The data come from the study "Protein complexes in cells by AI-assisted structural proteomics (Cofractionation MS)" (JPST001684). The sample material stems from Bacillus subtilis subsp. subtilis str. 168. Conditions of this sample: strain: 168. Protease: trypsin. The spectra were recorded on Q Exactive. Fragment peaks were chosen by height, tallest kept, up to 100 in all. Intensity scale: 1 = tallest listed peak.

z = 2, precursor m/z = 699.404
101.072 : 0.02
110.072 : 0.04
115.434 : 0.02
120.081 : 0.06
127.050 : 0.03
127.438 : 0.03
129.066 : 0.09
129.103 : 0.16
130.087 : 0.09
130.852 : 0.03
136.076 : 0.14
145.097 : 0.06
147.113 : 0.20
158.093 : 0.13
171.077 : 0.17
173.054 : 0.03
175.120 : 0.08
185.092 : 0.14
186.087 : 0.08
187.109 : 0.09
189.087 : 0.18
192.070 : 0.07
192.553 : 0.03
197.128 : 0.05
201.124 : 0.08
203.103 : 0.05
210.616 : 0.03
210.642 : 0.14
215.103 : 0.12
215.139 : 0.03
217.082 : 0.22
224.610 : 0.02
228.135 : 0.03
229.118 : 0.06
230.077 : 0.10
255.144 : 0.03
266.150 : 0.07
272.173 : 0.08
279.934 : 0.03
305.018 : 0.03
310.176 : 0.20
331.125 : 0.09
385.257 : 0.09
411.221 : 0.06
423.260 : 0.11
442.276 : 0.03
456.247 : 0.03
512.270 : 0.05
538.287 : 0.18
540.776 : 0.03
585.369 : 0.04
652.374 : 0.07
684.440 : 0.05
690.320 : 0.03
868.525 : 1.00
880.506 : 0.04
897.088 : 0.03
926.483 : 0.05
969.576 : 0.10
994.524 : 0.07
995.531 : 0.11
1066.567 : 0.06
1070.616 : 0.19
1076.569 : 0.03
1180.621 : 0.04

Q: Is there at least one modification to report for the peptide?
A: No modification to report.

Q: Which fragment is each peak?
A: 175.120: y1; 272.173: y2; 385.257: y3; 585.369: y5; 684.440: y6; 868.525: y8; 969.576: y9; 1070.616: y10; 215.103: b2; 158.093: y1-NH3; 255.144: y2-NH3; 310.176: b3-H2O; 411.221: b4-H2O; 512.270: b5-H2O; 995.531: b10-H2O; 187.109: a2; 185.092: internal PS; 197.128: internal IT-H2O; 201.124: internal VT; 203.103: internal TT; 215.139: internal IT; 229.118: internal DI

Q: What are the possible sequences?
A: VDITTPSVTVIPR (very strong)

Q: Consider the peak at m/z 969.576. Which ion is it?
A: At m/z 969.576: y9, corresponding to the last 9 residues (TPSVTVIPR), charge 1+.

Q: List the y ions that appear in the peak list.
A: y1, y2, y3, y5, y6, y8, y9 and y10.

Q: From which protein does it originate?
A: Flagellar motor switch phosphatase FliY (fliY, P24073), residues 64 to 76.